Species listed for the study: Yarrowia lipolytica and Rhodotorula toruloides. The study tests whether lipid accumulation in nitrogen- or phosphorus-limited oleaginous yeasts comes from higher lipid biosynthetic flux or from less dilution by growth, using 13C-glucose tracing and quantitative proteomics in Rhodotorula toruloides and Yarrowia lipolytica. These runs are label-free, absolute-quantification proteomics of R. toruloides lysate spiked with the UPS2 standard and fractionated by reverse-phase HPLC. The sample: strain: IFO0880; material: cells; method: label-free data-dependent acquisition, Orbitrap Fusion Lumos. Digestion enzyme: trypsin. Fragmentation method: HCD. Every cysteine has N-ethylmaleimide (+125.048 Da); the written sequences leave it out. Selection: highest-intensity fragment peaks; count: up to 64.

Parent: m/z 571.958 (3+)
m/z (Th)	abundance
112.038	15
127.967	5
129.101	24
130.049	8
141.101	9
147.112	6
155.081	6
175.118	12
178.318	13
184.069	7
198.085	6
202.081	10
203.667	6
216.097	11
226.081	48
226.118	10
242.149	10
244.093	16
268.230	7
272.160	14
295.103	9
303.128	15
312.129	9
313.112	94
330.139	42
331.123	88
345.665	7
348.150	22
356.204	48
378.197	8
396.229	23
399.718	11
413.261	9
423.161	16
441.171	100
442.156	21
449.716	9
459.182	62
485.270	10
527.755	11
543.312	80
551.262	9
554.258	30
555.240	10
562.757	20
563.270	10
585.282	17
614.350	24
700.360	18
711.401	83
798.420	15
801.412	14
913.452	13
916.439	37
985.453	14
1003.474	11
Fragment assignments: 147.11 y1 +K, 543.31 y5, 272.16 y5++, 614.35 y6 +A, 711.40 y7 +P, 356.20 y7++, 798.42 y8 +S, 399.72 y8++, 913.45 y9 +D, 485.27 b5, 700.36 b8 +TGG, 801.41 b9 +T, 916.44 b10 +D, 1003.47 b11 +S, 129.10 y1-H2O, 527.76 y11-NH3++, 396.23 b4-H2O, 449.72 b10-H2O++, 985.45 b11-H2O, 198.09 internal-TGG-H2O, 216.10 internal-TGG, 226.12 internal-APG, 244.09 internal-N[+0.9840]GA, 331.12 internal-GGTD
Sequence: KLN[+0.9840]GATGGTDSPAPGLEK
Confidence: 85%
Other candidates: anything else, probability 15%
Monoisotopic mass: 1712.8581 Da | Cleavages seen: 8 of 17 | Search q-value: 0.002 | Order not fixed by the main ion series: K1-A5, T6-G8, P14-E17